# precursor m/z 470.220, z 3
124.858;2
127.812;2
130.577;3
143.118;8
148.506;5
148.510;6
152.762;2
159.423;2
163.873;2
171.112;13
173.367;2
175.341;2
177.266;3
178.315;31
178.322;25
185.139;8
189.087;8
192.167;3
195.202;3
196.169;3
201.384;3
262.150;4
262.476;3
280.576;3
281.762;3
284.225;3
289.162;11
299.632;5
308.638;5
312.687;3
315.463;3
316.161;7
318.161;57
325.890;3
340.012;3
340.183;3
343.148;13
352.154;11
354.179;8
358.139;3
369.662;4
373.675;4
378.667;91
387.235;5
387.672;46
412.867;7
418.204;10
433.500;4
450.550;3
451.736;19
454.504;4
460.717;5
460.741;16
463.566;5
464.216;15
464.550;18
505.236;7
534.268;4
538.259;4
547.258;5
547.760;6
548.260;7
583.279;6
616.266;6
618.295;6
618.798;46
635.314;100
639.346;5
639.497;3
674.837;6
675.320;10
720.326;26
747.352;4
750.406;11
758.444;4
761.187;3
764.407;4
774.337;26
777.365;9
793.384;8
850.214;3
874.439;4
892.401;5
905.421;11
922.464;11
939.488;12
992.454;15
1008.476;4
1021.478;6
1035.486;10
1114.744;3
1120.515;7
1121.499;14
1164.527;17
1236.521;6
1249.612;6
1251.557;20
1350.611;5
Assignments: 262.150 = y_2, 538.259 = y_4, 635.314 = y_5, 318.161 = y_5 2+, 793.384 = y_7, 1008.476 = y_9, 777.365 = z_7, 905.421 = z_8, 992.454 = z_9, 1121.499 = z_10, 1236.521 = z_11, 616.266 = b_5, 308.638 = b_5 2+, 352.154 = b_6 2+, 774.337 = b_7, 387.672 = b_7 2+, 289.162 = c_2, 418.204 = c_3, 505.236 = c_4, 720.326 = c_6, 1035.486 = c_9, 1164.527 = c_10, 1251.557 = c_11, 299.632 = b_5-H2O 2+, 343.148 = b_6-H2O 2+, 378.667 = b_7-H2O 2+, 464.216 = parent-H2O 3+, 464.550 = parent-H2O 3+ isotope
Plausible peptides:
* RDESQSAPFESR: 99%
Calculated mass: 1407.6379 Da | Share of listed intensity explained: 56% | Cleavages seen: 11 of 11 | Stretches of unproven order: none

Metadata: Conditions of this sample: organism: Homo sapiens; method: Orbitrap Fusion Lumos, trypsin digest, EThcD. The proteins were cleaved with trypsin. Acquired with EThcD fragmentation.